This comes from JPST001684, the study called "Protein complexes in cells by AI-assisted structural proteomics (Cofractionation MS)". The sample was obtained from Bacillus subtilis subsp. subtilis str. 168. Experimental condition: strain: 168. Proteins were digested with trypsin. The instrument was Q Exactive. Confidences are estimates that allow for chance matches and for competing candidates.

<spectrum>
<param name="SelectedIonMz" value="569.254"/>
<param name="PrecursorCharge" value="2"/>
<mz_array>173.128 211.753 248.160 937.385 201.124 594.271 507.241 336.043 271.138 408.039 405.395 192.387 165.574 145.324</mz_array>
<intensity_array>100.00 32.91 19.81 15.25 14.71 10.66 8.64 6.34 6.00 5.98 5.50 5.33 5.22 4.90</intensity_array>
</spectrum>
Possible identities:
#1 SLNNDSGSDTK 0.90
PTMs: none
Cleavages seen: 4 of 10
Protein match: Uncharacterized protein YqzC (yqzC, O32023)
Protein positions: 73-83
Protein's organism: Bacillus subtilis
Observed mass: 1136.493 Da
Ion assignments: 248.160 is y2; 507.241 is y5; 594.271 is y6; 937.385 is y9; 201.124 is b2; 173.128 is a2